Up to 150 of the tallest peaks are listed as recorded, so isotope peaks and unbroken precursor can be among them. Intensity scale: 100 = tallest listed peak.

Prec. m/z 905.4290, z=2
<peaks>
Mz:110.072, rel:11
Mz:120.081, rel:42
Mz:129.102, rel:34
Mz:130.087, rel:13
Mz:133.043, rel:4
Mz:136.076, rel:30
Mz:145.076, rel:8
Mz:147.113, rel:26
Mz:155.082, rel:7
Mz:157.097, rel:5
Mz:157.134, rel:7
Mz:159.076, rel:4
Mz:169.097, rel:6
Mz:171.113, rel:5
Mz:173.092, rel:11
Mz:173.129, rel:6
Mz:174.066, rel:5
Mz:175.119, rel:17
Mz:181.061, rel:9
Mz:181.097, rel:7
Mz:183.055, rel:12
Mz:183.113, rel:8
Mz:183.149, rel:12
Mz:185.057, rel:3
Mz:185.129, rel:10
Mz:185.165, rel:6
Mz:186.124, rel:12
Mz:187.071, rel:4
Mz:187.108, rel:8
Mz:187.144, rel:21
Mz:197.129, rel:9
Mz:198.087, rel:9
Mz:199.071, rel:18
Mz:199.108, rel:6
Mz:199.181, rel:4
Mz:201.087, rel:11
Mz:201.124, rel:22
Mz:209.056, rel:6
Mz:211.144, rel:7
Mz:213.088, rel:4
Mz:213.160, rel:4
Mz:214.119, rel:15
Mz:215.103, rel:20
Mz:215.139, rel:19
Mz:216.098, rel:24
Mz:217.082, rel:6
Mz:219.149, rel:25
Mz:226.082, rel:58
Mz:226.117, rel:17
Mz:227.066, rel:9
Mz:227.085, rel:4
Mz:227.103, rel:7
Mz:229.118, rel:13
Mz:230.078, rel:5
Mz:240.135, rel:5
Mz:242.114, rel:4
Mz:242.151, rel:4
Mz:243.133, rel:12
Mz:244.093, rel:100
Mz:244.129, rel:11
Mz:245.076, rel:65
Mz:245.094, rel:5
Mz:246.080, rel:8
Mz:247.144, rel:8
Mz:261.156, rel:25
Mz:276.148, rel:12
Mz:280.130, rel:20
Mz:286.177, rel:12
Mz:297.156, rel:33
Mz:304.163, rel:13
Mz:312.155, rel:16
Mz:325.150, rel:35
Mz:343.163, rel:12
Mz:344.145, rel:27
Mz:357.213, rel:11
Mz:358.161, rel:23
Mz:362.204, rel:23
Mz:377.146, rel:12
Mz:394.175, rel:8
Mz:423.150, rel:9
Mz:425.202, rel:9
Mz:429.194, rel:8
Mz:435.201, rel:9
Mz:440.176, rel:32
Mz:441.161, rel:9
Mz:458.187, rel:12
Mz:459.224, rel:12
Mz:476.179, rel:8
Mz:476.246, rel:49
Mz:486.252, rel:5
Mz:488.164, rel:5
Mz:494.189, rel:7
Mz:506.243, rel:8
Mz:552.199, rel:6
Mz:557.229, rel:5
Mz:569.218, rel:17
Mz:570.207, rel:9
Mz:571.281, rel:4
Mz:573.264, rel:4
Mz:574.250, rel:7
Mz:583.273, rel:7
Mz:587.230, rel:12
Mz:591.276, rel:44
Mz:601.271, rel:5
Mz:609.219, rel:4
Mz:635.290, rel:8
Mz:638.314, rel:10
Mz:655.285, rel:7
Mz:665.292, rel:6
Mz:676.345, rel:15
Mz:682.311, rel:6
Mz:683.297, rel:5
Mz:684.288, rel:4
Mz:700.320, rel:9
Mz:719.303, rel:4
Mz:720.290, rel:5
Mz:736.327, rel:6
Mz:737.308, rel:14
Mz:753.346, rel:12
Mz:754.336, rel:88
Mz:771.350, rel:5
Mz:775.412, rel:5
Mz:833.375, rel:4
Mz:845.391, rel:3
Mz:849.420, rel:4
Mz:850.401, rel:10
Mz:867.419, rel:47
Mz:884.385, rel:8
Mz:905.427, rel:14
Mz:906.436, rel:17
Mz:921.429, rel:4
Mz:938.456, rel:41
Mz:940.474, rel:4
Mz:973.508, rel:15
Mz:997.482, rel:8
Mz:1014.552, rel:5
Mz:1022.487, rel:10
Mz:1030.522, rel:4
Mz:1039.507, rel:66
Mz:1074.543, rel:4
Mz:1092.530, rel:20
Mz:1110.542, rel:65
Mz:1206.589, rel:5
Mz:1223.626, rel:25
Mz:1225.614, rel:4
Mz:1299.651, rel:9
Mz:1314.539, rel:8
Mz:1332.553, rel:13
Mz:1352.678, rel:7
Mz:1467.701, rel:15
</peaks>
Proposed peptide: ENVDELATAIYDNTNK (prob. 0.99)
Formula: C76H120N20O31; Calculated mass: 1808.8428 Da; Precursor error: +0.3 ppm; Matched intensity: 65%; Bond coverage: 14 of 15; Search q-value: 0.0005; Taxon: Spodoptera frugiperda; Precursor neutral mass: 1808.843 Da; Residues the ladder does not order: E1-N2
Peak assignments:
m/z 129.102: y1-H2O+
m/z 130.087: y1-NH3+
m/z 136.076: imm(Y)
m/z 147.113: y1+
m/z 155.082: AT-H2O internal
m/z 157.134: LA-CO internal
m/z 173.092: AT internal
m/z 185.129: LA internal
m/z 186.124: NV-CO internal
m/z 187.108: VD-CO internal
m/z 214.119: NV internal
m/z 215.103: VD internal
m/z 215.139: EL-CO internal
m/z 216.098: a2+
m/z 217.082: DE-CO internal
m/z 226.082: b2-H2O+
m/z 227.066: b2-NH3+
m/z 227.085: b2-H2O+ isotope
m/z 230.078: DN internal
m/z 243.133: EL internal
m/z 244.093: b2+
m/z 244.129: y2-NH3+
m/z 245.076: DE internal
m/z 245.094: b2+ isotope
m/z 246.080: DE internal isotope
m/z 261.156: y2+
m/z 286.177: LAT internal
m/z 325.150: b3-H2O+
m/z 343.163: b3+
m/z 344.145: VDE internal
m/z 357.213: LATA internal
m/z 358.161: DEL internal
m/z 362.204: y3+
m/z 440.176: b4-H2O+
m/z 441.161: b4-NH3+
m/z 458.187: b4+
m/z 459.224: y4-NH3+
m/z 476.246: y4+
m/z 494.189: YDNT internal
m/z 569.218: b5-H2O+
m/z 570.207: b5-NH3+
m/z 573.264: y5-H2O+
m/z 574.250: y5-NH3+
m/z 587.230: b5+
m/z 591.276: y5+
m/z 682.311: b6-H2O+
m/z 683.297: b6-NH3+
m/z 700.320: b6+
m/z 736.327: y6-H2O+
m/z 737.308: y6-NH3+
m/z 753.346: b7-H2O+
m/z 754.336: y6+
m/z 771.350: b7+
m/z 849.420: y7-H2O+
m/z 850.401: y7-NH3+
m/z 867.419: y7+
m/z 905.427: precursor++
m/z 921.429: y8-NH3+
m/z 938.456: y8+
m/z 1022.487: y9-NH3+
m/z 1039.507: y9+
m/z 1092.530: y10-H2O+
m/z 1110.542: y10+
m/z 1206.589: y11-NH3+
m/z 1223.626: y11+
m/z 1352.678: y12+
m/z 1467.701: y13+

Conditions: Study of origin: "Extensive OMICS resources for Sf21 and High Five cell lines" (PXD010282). Organisms in this study: Spodoptera frugiperda and Trichoplusia ni. Sample details: strain: Sf21; material: cells; extract: tryptic peptides, high pH reversed-phase prefractionated; method: MaxQuant Andromeda peak list, HCD FTMS. The digest was prepared with trypsin. Fragment m/z values are singly charged equivalents where a charge could be assigned, and as recorded otherwise.